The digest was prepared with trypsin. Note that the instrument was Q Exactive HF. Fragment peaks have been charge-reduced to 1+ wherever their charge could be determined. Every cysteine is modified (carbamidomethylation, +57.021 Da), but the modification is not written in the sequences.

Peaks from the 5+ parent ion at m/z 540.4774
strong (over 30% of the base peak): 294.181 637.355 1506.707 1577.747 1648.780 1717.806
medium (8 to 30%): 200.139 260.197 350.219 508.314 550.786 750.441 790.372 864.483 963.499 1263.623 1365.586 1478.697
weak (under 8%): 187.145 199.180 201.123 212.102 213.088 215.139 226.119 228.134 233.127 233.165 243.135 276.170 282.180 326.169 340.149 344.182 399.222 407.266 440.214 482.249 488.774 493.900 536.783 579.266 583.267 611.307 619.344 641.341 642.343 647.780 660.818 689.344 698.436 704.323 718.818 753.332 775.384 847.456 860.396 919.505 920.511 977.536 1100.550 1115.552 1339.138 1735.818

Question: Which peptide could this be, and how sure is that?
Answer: VLHIDRNDHYGGEAASVNLETLFK
Confidence: 99%
Other possibilities: nothing close

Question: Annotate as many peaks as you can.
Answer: internal-TL-CO at 187.145, internal-NL-CO at 200.139, internal-TL at 215.139, internal-NL at 228.134, internal-LE at 243.135, y2-H2O+ at 276.170, y2+ at 294.181, internal-LET-H2O at 326.169, internal-LET at 344.182, b3+ at 350.219, y3+ at 407.266, b8++ at 482.249, y4+ at 508.314, b9++ at 550.786, y5-H2O+ at 619.344, y5+ at 637.355, b12++ at 689.344, y6+ at 750.441, y7-NH3+ at 847.456, y7+ at 864.483, b8+ at 963.499, b9+ at 1100.550, b10+ at 1263.623, b13+ at 1506.707, b14+ at 1577.747, b15+ at 1648.780, b16-H2O+ at 1717.806, b16+ at 1735.818

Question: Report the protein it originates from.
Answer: Rab GDP dissociation inhibitor (BJF96_g142, A0A2J8CHB7), residues 33 to 56.

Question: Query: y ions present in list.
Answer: y2, y3, y4, y5, y6 and y7.

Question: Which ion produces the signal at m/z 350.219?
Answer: It is b3+ at m/z 350.219: the first 3 residues (VLH), charge 1+.

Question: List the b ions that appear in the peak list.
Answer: b3, b8, b9, b10, b12, b13, b14, b15 and b16.